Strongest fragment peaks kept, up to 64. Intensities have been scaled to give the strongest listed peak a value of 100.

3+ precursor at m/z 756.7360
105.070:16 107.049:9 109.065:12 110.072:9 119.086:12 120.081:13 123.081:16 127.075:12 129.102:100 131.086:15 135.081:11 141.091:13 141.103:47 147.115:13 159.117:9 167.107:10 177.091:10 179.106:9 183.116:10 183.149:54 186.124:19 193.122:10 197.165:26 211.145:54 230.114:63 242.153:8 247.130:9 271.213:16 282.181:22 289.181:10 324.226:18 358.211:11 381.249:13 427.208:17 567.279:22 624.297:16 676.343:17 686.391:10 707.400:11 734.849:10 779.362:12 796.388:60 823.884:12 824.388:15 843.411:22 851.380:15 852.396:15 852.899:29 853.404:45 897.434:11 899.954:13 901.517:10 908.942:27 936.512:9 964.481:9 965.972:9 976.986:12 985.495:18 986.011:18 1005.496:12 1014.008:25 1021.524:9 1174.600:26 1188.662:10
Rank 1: KIPLLGPTLEDH(cam)TPPEDKPN
Probability correct: 20%
Also possible: KIPLLGPTLED(cam)HTPPEDKPN (confidence 10%); KIPLLGPTLE(cam)DHTPPEDKPN (confidence 5%); something else (confidence 65%)
Too few site-determining ions to place the modification firmly.
Peak labels, assuming the first: 230.11 y2+, 796.39 y7+, 853.40 y15++ 13C2, 852.90 y15++ 13C, 908.94 y16++, 1014.01 y18++, 567.28 int PPEDK, 324.23 int IPL, 676.34 y18+++, 824.39 y14++ 13C, 852.40 y15++, 381.25 int PLLG, 1005.50 y18-NH3++, 779.36 y7-NH3+, 823.88 y14++, 897.43 y8+, 358.21 y3+, 686.39 b12++, 110.07 H immonium

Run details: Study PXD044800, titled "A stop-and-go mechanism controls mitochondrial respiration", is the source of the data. Sample from Saccharomyces cerevisiae. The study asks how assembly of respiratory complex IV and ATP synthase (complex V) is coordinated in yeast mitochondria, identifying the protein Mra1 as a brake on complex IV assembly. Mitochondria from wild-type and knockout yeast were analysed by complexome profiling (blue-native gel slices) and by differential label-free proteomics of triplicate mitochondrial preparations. The sample: material: mitochondria. Digested with trypsin. The measurements were made on Orbitrap Exploris 480.